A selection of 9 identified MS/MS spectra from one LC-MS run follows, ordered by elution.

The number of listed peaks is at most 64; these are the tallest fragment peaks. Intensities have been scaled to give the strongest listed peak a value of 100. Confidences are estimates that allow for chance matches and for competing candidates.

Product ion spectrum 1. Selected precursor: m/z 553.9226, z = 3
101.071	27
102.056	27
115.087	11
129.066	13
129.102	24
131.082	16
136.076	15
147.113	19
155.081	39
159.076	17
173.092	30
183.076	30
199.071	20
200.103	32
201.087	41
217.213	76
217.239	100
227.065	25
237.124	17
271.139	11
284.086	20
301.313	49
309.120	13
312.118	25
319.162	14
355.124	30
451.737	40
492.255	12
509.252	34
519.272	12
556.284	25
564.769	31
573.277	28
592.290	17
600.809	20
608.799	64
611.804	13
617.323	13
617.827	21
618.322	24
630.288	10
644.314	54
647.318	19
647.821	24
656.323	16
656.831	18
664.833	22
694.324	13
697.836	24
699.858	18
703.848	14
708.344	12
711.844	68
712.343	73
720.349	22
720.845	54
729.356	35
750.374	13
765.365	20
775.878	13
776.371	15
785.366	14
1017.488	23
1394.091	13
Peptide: EDGAAAQDGRLQEGDK 0.99
Intensity explained: 30%
Peak assignments:
101.071	27	imm(Q)
102.056	27	a1
115.087	11	n/a
129.066	13	n/a
129.102	24	y1-H2O
131.082	16	n/a
136.076	15	n/a
147.113	19	y1
155.081	39	n/a
159.076	17	n/a
173.092	30	n/a
183.076	30	n/a
199.071	20	n/a
200.103	32	int GAA
201.087	41	n/a
217.213	76	n/a
217.239	100	n/a
227.065	25	b2-H2O
237.124	17	n/a
271.139	11	int AAQ
284.086	20	b3-H2O
301.313	49	n/a
309.120	13	n/a
312.118	25	n/a
319.162	14	y3
355.124	30	b4-H2O
451.737	40	y8 2+
492.255	12	n/a
509.252	34	y9 2+
519.272	12	n/a
556.284	25	n/a
564.769	31	y10-NH3 2+
573.277	28	y10 2+
592.290	17	n/a
600.809	20	n/a
608.799	64	y11 2+
611.804	13	n/a
617.323	13	n/a
617.827	21	n/a
618.322	24	n/a
630.288	10	n/a
644.314	54	y12 2+
647.318	19	n/a
647.821	24	n/a
656.323	16	n/a
656.831	18	n/a
664.833	22	n/a
694.324	13	n/a
697.836	24	n/a
699.858	18	n/a
703.848	14	n/a
708.344	12	y14 2+
711.844	68	n/a
712.343	73	n/a
720.349	22	n/a
720.845	54	n/a
729.356	35	n/a
750.374	13	n/a
765.365	20	n/a
775.878	13	n/a
776.371	15	n/a
785.366	14	n/a
1017.488	23	y9
1394.091	13	n/a

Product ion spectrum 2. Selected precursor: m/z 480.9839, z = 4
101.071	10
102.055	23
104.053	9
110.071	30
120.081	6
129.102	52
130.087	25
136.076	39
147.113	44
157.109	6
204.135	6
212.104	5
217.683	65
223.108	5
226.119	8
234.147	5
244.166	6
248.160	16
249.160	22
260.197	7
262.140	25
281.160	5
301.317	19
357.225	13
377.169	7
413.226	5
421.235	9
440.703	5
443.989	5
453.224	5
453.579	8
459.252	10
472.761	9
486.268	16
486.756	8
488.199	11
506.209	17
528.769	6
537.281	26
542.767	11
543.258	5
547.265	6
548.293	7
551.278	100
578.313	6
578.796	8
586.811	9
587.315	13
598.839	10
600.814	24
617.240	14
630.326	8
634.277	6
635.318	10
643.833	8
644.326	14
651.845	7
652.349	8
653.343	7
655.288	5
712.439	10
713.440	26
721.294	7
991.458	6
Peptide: RSLEQARMEVSQEDDK 0.99
Intensity explained: 49%
Peak assignments:
101.071	10	imm(Q)
102.055	23	imm(E)
104.053	9	imm(M)
110.071	30	n/a
120.081	6	n/a
129.102	52	y1-H2O
130.087	25	y1-NH3
136.076	39	n/a
147.113	44	y1
157.109	6	n/a
204.135	6	n/a
212.104	5	n/a
217.683	65	n/a
223.108	5	n/a
226.119	8	n/a
234.147	5	n/a
244.166	6	n/a
248.160	16	n/a
249.160	22	n/a
260.197	7	n/a
262.140	25	y2
281.160	5	b7 3+
301.317	19	n/a
357.225	13	b3
377.169	7	y3
413.226	5	n/a
421.235	9	b7 2+
440.703	5	n/a
443.989	5	n/a
453.224	5	n/a
453.579	8	n/a
459.252	10	n/a
472.761	9	n/a
486.268	16	b4
486.756	8	b8 2+
488.199	11	y4-H2O
506.209	17	y4
528.769	6	n/a
537.281	26	n/a
542.767	11	b9-NH3 2+
543.258	5	n/a
547.265	6	n/a
548.293	7	n/a
551.278	100	b9 2+
578.313	6	n/a
578.796	8	n/a
586.811	9	n/a
587.315	13	n/a
598.839	10	n/a
600.814	24	b10 2+
617.240	14	y5-NH3
630.326	8	n/a
634.277	6	n/a
635.318	10	b11-H2O 2+
643.833	8	n/a
644.326	14	b11 2+
651.845	7	n/a
652.349	8	n/a
653.343	7	n/a
655.288	5	n/a
712.439	10	n/a
713.440	26	n/a
721.294	7	y6
991.458	6	n/a

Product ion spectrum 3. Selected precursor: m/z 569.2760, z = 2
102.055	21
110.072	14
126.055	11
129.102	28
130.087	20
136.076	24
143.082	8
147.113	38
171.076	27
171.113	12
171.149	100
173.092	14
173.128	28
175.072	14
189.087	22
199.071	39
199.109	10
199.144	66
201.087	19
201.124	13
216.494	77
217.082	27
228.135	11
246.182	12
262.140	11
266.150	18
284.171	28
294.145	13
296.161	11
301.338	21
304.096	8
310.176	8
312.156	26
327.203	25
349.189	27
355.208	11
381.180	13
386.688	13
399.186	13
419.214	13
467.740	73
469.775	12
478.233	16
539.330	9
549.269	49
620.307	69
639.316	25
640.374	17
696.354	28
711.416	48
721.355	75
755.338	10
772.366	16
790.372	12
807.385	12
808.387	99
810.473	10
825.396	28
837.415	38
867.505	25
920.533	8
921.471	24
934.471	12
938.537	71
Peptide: ESLSTAAECVK 0.99
Intensity explained: 37%
Peak assignments:
102.055	21	a1
110.072	14	n/a
126.055	11	n/a
129.102	28	y1-H2O
130.087	20	y1-NH3
136.076	24	n/a
143.082	8	n/a
147.113	38	y1
171.076	27	n/a
171.113	12	n/a
171.149	100	n/a
173.092	14	n/a
173.128	28	n/a
175.072	14	n/a
189.087	22	a2
199.071	39	b2-H2O
199.109	10	n/a
199.144	66	n/a
201.087	19	n/a
201.124	13	n/a
216.494	77	n/a
217.082	27	b2
228.135	11	n/a
246.182	12	y2
262.140	11	n/a
266.150	18	n/a
284.171	28	n/a
294.145	13	n/a
296.161	11	n/a
301.338	21	n/a
304.096	8	int AEC
310.176	8	n/a
312.156	26	b3-H2O
327.203	25	n/a
349.189	27	y3
355.208	11	n/a
381.180	13	n/a
386.688	13	n/a
399.186	13	b4-H2O
419.214	13	n/a
467.740	73	n/a
469.775	12	n/a
478.233	16	y4
539.330	9	n/a
549.269	49	y5
620.307	69	y6
639.316	25	n/a
640.374	17	n/a
696.354	28	n/a
711.416	48	n/a
721.355	75	y7
755.338	10	n/a
772.366	16	n/a
790.372	12	y8-H2O
807.385	12	n/a
808.387	99	y8
810.473	10	n/a
825.396	28	n/a
837.415	38	n/a
867.505	25	n/a
920.533	8	n/a
921.471	24	y9
934.471	12	n/a
938.537	71	n/a
Probably mixed in: VVAGVATALAHK [z=2] - b2 199.144, y2 284.171, b4 327.203, y3 355.208, y5 539.330, y6 640.374, y7 711.416, y9 867.505, y10 938.537

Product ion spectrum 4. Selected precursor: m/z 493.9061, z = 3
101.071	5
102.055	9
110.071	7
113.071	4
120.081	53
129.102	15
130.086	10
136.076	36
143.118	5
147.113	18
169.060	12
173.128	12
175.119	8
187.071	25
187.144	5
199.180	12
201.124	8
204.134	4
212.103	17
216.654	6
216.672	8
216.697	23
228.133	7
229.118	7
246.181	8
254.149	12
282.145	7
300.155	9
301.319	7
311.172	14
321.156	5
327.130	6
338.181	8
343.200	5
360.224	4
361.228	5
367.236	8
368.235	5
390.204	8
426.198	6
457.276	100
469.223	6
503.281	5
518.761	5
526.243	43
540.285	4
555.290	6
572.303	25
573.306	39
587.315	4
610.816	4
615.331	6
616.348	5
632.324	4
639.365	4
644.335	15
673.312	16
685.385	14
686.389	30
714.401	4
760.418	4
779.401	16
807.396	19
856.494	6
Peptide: TIRSEGYFGMYR 0.99
Intensity explained: 30%
Peak assignments:
101.071	5	n/a
102.055	9	imm(E)
110.071	7	n/a
113.071	4	n/a
120.081	53	imm(F)
129.102	15	n/a
130.086	10	n/a
136.076	36	imm(Y)
143.118	5	n/a
147.113	18	n/a
169.060	12	n/a
173.128	12	n/a
175.119	8	y1
187.071	25	n/a
187.144	5	a2
199.180	12	n/a
201.124	8	n/a
204.134	4	n/a
212.103	17	n/a
216.654	6	n/a
216.672	8	n/a
216.697	23	n/a
228.133	7	n/a
229.118	7	n/a
246.181	8	n/a
254.149	12	n/a
282.145	7	n/a
300.155	9	n/a
301.319	7	n/a
311.172	14	n/a
321.156	5	y2-NH3
327.130	6	n/a
338.181	8	y2
343.200	5	n/a
360.224	4	n/a
361.228	5	n/a
367.236	8	n/a
368.235	5	n/a
390.204	8	n/a
426.198	6	n/a
457.276	100	n/a
469.223	6	y3
503.281	5	n/a
518.761	5	n/a
526.243	43	y4
540.285	4	n/a
555.290	6	n/a
572.303	25	n/a
573.306	39	n/a
587.315	4	b5
610.816	4	n/a
615.331	6	n/a
616.348	5	n/a
632.324	4	n/a
639.365	4	n/a
644.335	15	b6
673.312	16	y5
685.385	14	n/a
686.389	30	n/a
714.401	4	n/a
760.418	4	n/a
779.401	16	a7
807.396	19	b7
856.494	6	n/a
Probably mixed in: EGLLDPNVK [z=2] - y1 147.113, b2 187.071, y2 246.181, b3 300.155, y3 360.224, y4 457.276, y5 572.303, y6 685.385

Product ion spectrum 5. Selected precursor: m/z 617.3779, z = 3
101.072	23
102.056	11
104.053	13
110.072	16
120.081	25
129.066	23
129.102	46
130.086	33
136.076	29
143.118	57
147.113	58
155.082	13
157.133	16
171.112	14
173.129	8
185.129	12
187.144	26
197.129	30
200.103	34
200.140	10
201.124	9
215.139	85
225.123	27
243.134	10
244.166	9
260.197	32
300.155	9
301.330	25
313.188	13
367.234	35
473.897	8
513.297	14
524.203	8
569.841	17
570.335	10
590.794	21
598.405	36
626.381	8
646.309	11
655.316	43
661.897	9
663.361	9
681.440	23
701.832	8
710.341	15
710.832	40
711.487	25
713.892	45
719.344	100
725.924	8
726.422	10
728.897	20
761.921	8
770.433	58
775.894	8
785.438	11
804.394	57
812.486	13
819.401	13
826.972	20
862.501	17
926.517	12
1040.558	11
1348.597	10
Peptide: NIRVVVMNNVLPRVVK 0.99
Intensity explained: 19%
Peak assignments:
101.072	23	n/a
102.056	11	n/a
104.053	13	imm(M)
110.072	16	n/a
120.081	25	n/a
129.066	23	n/a
129.102	46	y1-H2O
130.086	33	y1-NH3
136.076	29	n/a
143.118	57	n/a
147.113	58	y1
155.082	13	n/a
157.133	16	n/a
171.112	14	n/a
173.129	8	y3 2+
185.129	12	n/a
187.144	26	n/a
197.129	30	n/a
200.103	34	n/a
200.140	10	a2
201.124	9	n/a
215.139	85	n/a
225.123	27	n/a
243.134	10	n/a
244.166	9	n/a
260.197	32	n/a
300.155	9	n/a
301.330	25	n/a
313.188	13	n/a
367.234	35	n/a
473.897	8	n/a
513.297	14	n/a
524.203	8	n/a
569.841	17	n/a
570.335	10	n/a
590.794	21	n/a
598.405	36	y5
626.381	8	n/a
646.309	11	n/a
655.316	43	n/a
661.897	9	n/a
663.361	9	n/a
681.440	23	b6
701.832	8	n/a
710.341	15	n/a
710.832	40	n/a
711.487	25	y6
713.892	45	n/a
719.344	100	n/a
725.924	8	n/a
726.422	10	n/a
728.897	20	n/a
761.921	8	n/a
770.433	58	n/a
775.894	8	n/a
785.438	11	n/a
804.394	57	n/a
812.486	13	b7
819.401	13	n/a
826.972	20	n/a
862.501	17	n/a
926.517	12	b8
1040.558	11	b9
1348.597	10	n/a

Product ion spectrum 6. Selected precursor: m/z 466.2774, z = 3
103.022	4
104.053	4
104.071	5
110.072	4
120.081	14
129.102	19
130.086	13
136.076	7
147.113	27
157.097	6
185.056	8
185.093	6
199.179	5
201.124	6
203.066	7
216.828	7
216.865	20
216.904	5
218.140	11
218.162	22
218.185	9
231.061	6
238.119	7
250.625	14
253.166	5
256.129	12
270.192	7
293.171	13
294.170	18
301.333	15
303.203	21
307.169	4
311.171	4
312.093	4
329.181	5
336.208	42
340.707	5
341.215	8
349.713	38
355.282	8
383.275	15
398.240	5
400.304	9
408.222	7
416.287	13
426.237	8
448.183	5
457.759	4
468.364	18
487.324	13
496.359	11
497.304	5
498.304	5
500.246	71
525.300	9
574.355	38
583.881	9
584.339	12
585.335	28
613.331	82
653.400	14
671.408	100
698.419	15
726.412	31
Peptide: DDIRLLPSALGVK 0.99
Intensity explained: 68%
Peak assignments:
103.022	4	n/a
104.053	4	n/a
104.071	5	n/a
110.072	4	n/a
120.081	14	n/a
129.102	19	y1-H2O
130.086	13	y1-NH3
136.076	7	n/a
147.113	27	y1
157.097	6	int GV
185.056	8	n/a
185.093	6	int PS
199.179	5	n/a
201.124	6	n/a
203.066	7	a2
216.828	7	n/a
216.865	20	n/a
216.904	5	n/a
218.140	11	n/a
218.162	22	n/a
218.185	9	n/a
231.061	6	b2
238.119	7	int PSA-H2O
250.625	14	b4 2+
253.166	5	n/a
256.129	12	int PSA
270.192	7	int IR
293.171	13	n/a
294.170	18	n/a
301.333	15	n/a
303.203	21	y3
307.169	4	b5 2+
311.171	4	n/a
312.093	4	n/a
329.181	5	int SALG
336.208	42	y7 2+
340.707	5	n/a
341.215	8	n/a
349.713	38	n/a
355.282	8	n/a
383.275	15	int IRL
398.240	5	n/a
400.304	9	n/a
408.222	7	n/a
416.287	13	y4
426.237	8	int PSALG
448.183	5	n/a
457.759	4	n/a
468.364	18	n/a
487.324	13	y5
496.359	11	int IRLL
497.304	5	n/a
498.304	5	int DIRL
500.246	71	b4
525.300	9	int PSALGV
574.355	38	y6
583.881	9	y11 2+
584.339	12	n/a
585.335	28	a5
613.331	82	b5
653.400	14	y7-H2O
671.408	100	y7
698.419	15	a6
726.412	31	b6

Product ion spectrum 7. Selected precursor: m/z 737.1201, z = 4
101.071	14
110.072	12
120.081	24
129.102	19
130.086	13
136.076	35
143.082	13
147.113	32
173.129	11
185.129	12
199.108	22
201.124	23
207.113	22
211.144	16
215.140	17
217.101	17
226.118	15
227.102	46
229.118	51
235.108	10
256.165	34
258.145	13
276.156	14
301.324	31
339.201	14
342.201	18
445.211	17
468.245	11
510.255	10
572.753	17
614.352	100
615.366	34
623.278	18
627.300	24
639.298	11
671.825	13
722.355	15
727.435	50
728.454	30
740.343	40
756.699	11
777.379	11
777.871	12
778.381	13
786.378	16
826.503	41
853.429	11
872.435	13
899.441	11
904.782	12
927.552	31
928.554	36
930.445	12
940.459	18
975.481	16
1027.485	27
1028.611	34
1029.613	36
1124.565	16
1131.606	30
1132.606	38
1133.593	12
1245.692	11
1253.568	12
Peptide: AALAGGTTM[+15.9949]IIDHVVPEPESSLTEAYEK 0.90
Intensity explained: 25%
Peak assignments:
101.071	14	n/a
110.072	12	imm(H)
120.081	24	n/a
129.102	19	y1-H2O
130.086	13	y1-NH3
136.076	35	imm(Y)
143.082	13	b2
147.113	32	y1
173.129	11	n/a
185.129	12	n/a
199.108	22	n/a
201.124	23	n/a
207.113	22	n/a
211.144	16	n/a
215.140	17	n/a
217.101	17	n/a
226.118	15	n/a
227.102	46	n/a
229.118	51	n/a
235.108	10	n/a
256.165	34	b3
258.145	13	y2-H2O
276.156	14	y2
301.324	31	n/a
339.201	14	n/a
342.201	18	n/a
445.211	17	n/a
468.245	11	n/a
510.255	10	y4
572.753	17	n/a
614.352	100	n/a
615.366	34	n/a
623.278	18	n/a
627.300	24	y11 2+
639.298	11	y5
671.825	13	n/a
722.355	15	n/a
727.435	50	n/a
728.454	30	n/a
740.343	40	y6
756.699	11	n/a
777.379	11	n/a
777.871	12	n/a
778.381	13	n/a
786.378	16	n/a
826.503	41	n/a
853.429	11	y7
872.435	13	n/a
899.441	11	y16-NH3 2+
904.782	12	n/a
927.552	31	n/a
928.554	36	n/a
930.445	12	n/a
940.459	18	y8
975.481	16	n/a
1027.485	27	y9
1028.611	34	n/a
1029.613	36	n/a
1124.565	16	n/a
1131.606	30	n/a
1132.606	38	n/a
1133.593	12	n/a
1245.692	11	n/a
1253.568	12	y11
Probably mixed in: LDLCTTVLPQIEK [z=2] - b2 229.118, b3 342.201, b4 445.211, y5 614.352, y6 727.435, y7 826.503, y8 927.552, y10 1131.606

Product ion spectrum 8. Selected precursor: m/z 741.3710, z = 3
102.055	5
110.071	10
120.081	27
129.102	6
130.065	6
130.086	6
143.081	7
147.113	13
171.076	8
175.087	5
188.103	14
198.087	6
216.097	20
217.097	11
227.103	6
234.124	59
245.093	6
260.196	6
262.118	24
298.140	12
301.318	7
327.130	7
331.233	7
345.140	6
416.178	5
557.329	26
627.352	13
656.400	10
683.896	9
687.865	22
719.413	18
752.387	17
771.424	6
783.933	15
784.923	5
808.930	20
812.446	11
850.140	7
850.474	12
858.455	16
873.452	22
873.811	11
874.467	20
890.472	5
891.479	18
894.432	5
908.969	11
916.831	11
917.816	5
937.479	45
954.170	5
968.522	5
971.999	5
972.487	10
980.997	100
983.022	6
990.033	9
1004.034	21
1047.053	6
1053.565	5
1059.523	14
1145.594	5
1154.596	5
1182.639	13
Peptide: NFSGAELEGLVRAAQSTAMNR 0.90
Intensity explained: 44%
Peak assignments:
102.055	5	imm(E)
110.071	10	n/a
120.081	27	imm(F)
129.102	6	n/a
130.065	6	n/a
130.086	6	n/a
143.081	7	int AA
147.113	13	n/a
171.076	8	n/a
175.087	5	n/a
188.103	14	n/a
198.087	6	n/a
216.097	20	n/a
217.097	11	n/a
227.103	6	n/a
234.124	59	a2
245.093	6	b2-NH3
260.196	6	n/a
262.118	24	b2
298.140	12	n/a
301.318	7	n/a
327.130	7	n/a
331.233	7	n/a
345.140	6	n/a
416.178	5	n/a
557.329	26	n/a
627.352	13	n/a
656.400	10	n/a
683.896	9	n/a
687.865	22	y13 2+
719.413	18	n/a
752.387	17	y14 2+
771.424	6	n/a
783.933	15	n/a
784.923	5	n/a
808.930	20	y15 2+
812.446	11	n/a
850.140	7	n/a
850.474	12	n/a
858.455	16	n/a
873.452	22	y16 2+
873.811	11	n/a
874.467	20	n/a
890.472	5	n/a
891.479	18	n/a
894.432	5	n/a
908.969	11	y17 2+
916.831	11	n/a
917.816	5	n/a
937.479	45	y18 2+
954.170	5	n/a
968.522	5	n/a
971.999	5	y19-H2O 2+
972.487	10	y19-NH3 2+
980.997	100	y19 2+
983.022	6	n/a
990.033	9	n/a
1004.034	21	n/a
1047.053	6	n/a
1053.565	5	n/a
1059.523	14	n/a
1145.594	5	n/a
1154.596	5	n/a
1182.639	13	n/a
Probably mixed in: NTEAIGNEVTRLVRLDPGAVSDVPEAIK [z=4] - y1 147.113, b2 216.097, y2 260.196, y3 331.233, b3 345.140, b4 416.178, y5 557.329, y6 656.400, y7 771.424, y8 858.455, y12 1182.639

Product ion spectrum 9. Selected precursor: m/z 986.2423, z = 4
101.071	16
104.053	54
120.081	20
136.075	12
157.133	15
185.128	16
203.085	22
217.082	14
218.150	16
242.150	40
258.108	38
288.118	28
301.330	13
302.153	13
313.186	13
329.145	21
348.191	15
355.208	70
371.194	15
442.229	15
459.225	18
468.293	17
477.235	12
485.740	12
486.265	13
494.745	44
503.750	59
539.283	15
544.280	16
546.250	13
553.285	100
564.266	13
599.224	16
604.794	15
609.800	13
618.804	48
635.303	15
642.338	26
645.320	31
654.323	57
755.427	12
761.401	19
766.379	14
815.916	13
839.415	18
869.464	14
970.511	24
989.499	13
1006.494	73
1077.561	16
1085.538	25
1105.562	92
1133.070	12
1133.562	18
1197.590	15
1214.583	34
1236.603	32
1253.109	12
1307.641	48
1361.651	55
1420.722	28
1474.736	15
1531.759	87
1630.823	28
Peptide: TDLRFQSSAVMALQEASEAYLVGLFEDTNLCAIHAK 0.99
Intensity explained: 92%
Peak assignments:
101.071	16	imm(Q)
104.053	54	imm(M)
120.081	20	imm(F)
136.075	12	imm(Y)
157.133	15	int AL-CO
185.128	16	int AL
203.085	22	int MA
217.082	14	b2
218.150	16	y2
242.150	40	int LQ
258.108	38	int QE
288.118	28	int EAS
301.330	13	n/a
302.153	13	int AVM
313.186	13	int ALQ
329.145	21	int QEA
348.191	15	int AYL
355.208	70	y3
371.194	15	int LQE
442.229	15	int ALQE
459.225	18	b8-H2O 2+
468.293	17	y4
477.235	12	int EAYL
485.740	12	n/a
486.265	13	b4
494.745	44	b9-H2O 2+
503.750	59	b9 2+
539.283	15	n/a
544.280	16	y15 3+
546.250	13	n/a
553.285	100	b10 2+
564.266	13	n/a
599.224	16	n/a
604.794	15	n/a
609.800	13	b11-H2O 2+
618.804	48	b11 2+
635.303	15	n/a
642.338	26	y6
645.320	31	b12-H2O 2+
654.323	57	b12 2+
755.427	12	y7
761.401	19	n/a
766.379	14	y14 2+
815.916	13	y15 2+
839.415	18	b15 2+
869.464	14	y8
970.511	24	y9
989.499	13	y18 2+
1006.494	73	b9
1077.561	16	a10
1085.538	25	y10
1105.562	92	b10
1133.070	12	y21 2+
1133.562	18	y21 2+ 13C
1197.590	15	y22 2+
1214.583	34	y11
1236.603	32	b11
1253.109	12	y23-NH3 2+
1307.641	48	b12
1361.651	55	y12
1420.722	28	b13
1474.736	15	y13
1531.759	87	y14
1630.823	28	y15

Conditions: Species: Mus musculus. Experimental condition: strain: C57BL/10J; extract: SDS lysate, MED FASP LysC and trypsin digest. Peptides were generated by digestion with trypsin. The mass spectrometer used was Q Exactive HF, with HCD as the fragmentation method.